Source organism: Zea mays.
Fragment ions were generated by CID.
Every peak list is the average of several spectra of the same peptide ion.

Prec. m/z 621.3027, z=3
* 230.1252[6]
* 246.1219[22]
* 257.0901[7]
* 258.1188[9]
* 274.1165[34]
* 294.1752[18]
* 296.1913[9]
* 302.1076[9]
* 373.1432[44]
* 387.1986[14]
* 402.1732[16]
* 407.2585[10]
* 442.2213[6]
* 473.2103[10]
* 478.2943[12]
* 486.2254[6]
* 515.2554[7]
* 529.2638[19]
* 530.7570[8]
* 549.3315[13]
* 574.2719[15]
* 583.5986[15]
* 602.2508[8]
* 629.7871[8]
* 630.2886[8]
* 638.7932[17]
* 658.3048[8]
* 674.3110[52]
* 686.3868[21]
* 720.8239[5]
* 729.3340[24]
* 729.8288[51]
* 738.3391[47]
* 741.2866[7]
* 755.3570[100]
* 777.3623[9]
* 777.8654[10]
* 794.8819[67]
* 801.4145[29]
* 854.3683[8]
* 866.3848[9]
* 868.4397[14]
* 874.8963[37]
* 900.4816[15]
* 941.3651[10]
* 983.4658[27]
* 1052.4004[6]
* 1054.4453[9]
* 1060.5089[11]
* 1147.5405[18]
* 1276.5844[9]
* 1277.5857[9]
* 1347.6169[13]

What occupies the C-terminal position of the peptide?
Residue: lysine (K).

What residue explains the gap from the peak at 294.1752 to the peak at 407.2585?
A residue mass of 113.0841, that of leucine or isoleucine (L/I), matches the observed gap of 113.0833.

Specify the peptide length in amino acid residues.
Residues: 16.

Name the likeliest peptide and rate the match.
IC(cam)LQAESC(cam)VDHAAIFK, probability 0.99

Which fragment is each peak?
- 246.1219: a2
- 274.1165: b2
- 294.1752: y2
- 387.1986: b3
- 402.1732: int. C(cam)LQ
- 407.2585: y3
- 442.2213: int. LQAE
- 473.2103: int. C(cam)LQA
- 478.2943: y4
- 515.2554: b4
- 530.7570: y9(2+)
- 549.3315: y5
- 574.2719: y10(2+)
- 583.5986: y15(3+)
- 629.7871: y11-18(2+)
- 630.2886: y11-18(2+) isotope
- 638.7932: y11(2+)
- 674.3110: y12(2+)
- 686.3868: y6
- 729.3340: y13-18(2+)
- 729.8288: y13-17(2+)
- 738.3391: y13(2+)
- 794.8819: y14(2+)
- 801.4145: y7
- 866.3848: y15-17(2+)
- 874.8963: y15(2+)
- 900.4816: y8
- 1060.5089: y9
- 1147.5405: y10
- 1276.5844: y11
- 1277.5857: y11 isotope
- 1347.6169: y12